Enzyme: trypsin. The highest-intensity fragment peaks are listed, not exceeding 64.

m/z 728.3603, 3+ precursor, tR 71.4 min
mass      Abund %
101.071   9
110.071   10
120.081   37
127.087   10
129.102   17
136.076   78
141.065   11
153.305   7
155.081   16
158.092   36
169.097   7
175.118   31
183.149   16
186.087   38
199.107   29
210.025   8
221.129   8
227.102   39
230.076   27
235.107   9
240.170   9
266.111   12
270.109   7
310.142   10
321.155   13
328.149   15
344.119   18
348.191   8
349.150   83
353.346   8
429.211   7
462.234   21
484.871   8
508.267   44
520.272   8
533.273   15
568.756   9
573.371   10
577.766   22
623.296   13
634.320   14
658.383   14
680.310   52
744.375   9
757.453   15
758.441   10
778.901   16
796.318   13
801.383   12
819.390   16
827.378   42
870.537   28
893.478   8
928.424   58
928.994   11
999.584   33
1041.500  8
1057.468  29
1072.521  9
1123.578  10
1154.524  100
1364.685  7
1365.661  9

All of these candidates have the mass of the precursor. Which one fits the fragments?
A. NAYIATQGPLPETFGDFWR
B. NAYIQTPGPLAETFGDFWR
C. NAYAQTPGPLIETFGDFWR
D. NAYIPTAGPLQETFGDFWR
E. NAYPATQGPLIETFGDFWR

The answer is A. Matched b and y ions by option: 16 for A, 10 for B, 9 for C, 10 for D and 9 for E.

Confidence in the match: 99%
Fragment annotation: [(175.12, "y1"), (508.27, "y3"), (623.30, "y4"), (680.31, "y5"), (827.38, "y6"), (928.42, "y7"), (1057.47, "y8"), (1154.52, "y9"), (577.77, "y9²⁺"), (1364.69, "y11"), (186.09, "b2"), (349.15, "b3"), (462.23, "b4"), (533.27, "b5"), (634.32, "b6"), (819.39, "b8"), (568.76, "y9-H2O²⁺"), (744.38, "b7-H2O"), (801.38, "b8-H2O"), (158.09, "a2"), (321.16, "a3"), (127.09, "GP-CO internal"), (155.08, "GP internal"), (199.11, "PE-CO internal"), (227.10, "PE internal"), (235.11, "AY internal"), (310.14, "PET-H2O internal"), (328.15, "PET internal"), (348.19, "AYI internal"), (101.07, "immonium Q"), (120.08, "immonium F"), (136.08, "immonium Y")]